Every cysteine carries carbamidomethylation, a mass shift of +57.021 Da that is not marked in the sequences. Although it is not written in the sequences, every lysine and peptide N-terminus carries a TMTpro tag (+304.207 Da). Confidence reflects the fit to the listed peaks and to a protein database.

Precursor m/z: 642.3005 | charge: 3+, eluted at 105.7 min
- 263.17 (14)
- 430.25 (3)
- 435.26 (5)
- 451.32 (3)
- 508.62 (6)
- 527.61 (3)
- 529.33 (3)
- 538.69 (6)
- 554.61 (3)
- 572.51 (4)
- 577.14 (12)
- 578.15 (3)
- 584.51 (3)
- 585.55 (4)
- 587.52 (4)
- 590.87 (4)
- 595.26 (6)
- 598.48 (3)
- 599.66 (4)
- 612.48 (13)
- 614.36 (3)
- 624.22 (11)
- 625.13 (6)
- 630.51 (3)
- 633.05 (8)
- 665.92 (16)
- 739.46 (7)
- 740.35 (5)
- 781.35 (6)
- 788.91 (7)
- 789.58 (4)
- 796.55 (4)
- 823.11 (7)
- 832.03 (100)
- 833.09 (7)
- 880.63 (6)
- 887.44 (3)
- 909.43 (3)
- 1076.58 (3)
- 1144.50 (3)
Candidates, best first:
1. SCSTFEQWFNAPF 90%
Mods: only the fixed ones | Calculated mass: 1923.8786 Da | Intensity explained: 58% | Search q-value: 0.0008 | Precursor neutral mass: 1923.880 Da | Order not shown by the fragments: S1-F5
Annotated peaks:
ion	m/z
y2	263.17
y4-H2O	430.25
y5-H2O	577.14
y5-H2O isotope	578.15
y5	595.26
b8++	665.92
b9++	739.46
y6	781.35
b10++	796.55
b11++	832.03
b12++	880.63
b5	887.44
y7	909.43
b7	1144.50

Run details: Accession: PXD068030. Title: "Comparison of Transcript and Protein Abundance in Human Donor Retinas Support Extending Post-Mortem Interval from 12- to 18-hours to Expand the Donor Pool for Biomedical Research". The biological source of the sample is Homo sapiens. Experimental condition: material: retina (macular punch inferior to fovea); mixed in multiplex: post-mortem interval 12 h and 18 h, 7 donors; fraction: high pH fraction 30% acetonitrile. Digestion enzyme: trypsin. Instrument = Orbitrap Eclipse; fragmentation = CID. Expect fragment mass errors of up to 0.5 m/z.